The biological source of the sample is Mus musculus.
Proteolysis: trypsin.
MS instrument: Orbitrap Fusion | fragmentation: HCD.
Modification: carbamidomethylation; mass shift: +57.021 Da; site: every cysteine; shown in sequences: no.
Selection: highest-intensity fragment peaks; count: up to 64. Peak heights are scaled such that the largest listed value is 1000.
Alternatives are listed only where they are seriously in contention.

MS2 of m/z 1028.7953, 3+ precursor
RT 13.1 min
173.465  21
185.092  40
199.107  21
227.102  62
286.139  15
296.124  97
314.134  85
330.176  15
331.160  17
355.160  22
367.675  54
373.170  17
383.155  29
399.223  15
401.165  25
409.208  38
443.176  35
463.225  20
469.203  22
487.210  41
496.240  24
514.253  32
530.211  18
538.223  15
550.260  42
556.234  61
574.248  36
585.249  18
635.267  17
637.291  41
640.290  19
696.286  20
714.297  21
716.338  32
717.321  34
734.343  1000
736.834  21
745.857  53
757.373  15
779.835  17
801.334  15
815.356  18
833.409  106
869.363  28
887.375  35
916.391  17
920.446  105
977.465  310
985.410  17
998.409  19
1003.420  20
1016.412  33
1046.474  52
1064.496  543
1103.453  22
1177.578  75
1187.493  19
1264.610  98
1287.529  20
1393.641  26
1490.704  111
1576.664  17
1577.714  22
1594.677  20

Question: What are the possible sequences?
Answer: EDK(gg)SPSEESTTTTSPESISGSVPSSGSSGR
Confidence in the match: 0.99

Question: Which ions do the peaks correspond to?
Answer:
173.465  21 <unassigned>
185.092  40 <internal SP>
199.107  21 <internal PE-CO>
227.102  62 <internal PE>
286.139  15 <internal TSP>
296.124  97 <internal PSE-H2O>
314.134  85 <internal PSE>
330.176  15 <internal K(gg)S>
331.160  17 <internal SGSV>
355.160  22 <unassigned>
367.675  54 <y8(2+)>
373.170  17 <unassigned>
383.155  29 <unassigned>
399.223  15 <unassigned>
401.165  25 <internal SPSE>
409.208  38 <unassigned>
443.176  35 <internal PSEE>
463.225  20 <y5>
469.203  22 <b3-H2O>
487.210  41 <b3>
496.240  24 <unassigned>
514.253  32 <internal PESIS>
530.211  18 <internal PSEES>
538.223  15 <unassigned>
550.260  42 <y6>
556.234  61 <b4-H2O>
574.248  36 <b4>
585.249  18 <unassigned>
635.267  17 <unassigned>
637.291  41 <y7>
640.290  19 <unassigned>
696.286  20 <unassigned>
714.297  21 <unassigned>
716.338  32 <y8-H2O>
717.321  34 <y8-NH3>
734.343  1000 <y8>
736.834  21 <unassigned>
745.857  53 <y16(2+)>
757.373  15 <unassigned>
779.835  17 <unassigned>
801.334  15 <unassigned>
815.356  18 <unassigned>
833.409  106 <y9>
869.363  28 <b7-H2O>
887.375  35 <b7>
916.391  17 <unassigned>
920.446  105 <y10>
977.465  310 <y11>
985.410  17 <unassigned>
998.409  19 <b8-H2O>
1003.420  20 <unassigned>
1016.412  33 <b8>
1046.474  52 <y12-H2O>
1064.496  543 <y12>
1103.453  22 <b9>
1177.578  75 <y13>
1187.493  19 <unassigned>
1264.610  98 <y14>
1287.529  20 <b11-H2O>
1393.641  26 <y15>
1490.704  111 <y16>
1576.664  17 <b14-H2O>
1577.714  22 <unassigned>
1594.677  20 <b14>

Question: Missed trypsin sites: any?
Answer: Zero.

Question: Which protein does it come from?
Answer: UV excision repair protein RAD23 homolog A (Rad23a, P54726), residues 120 to 149.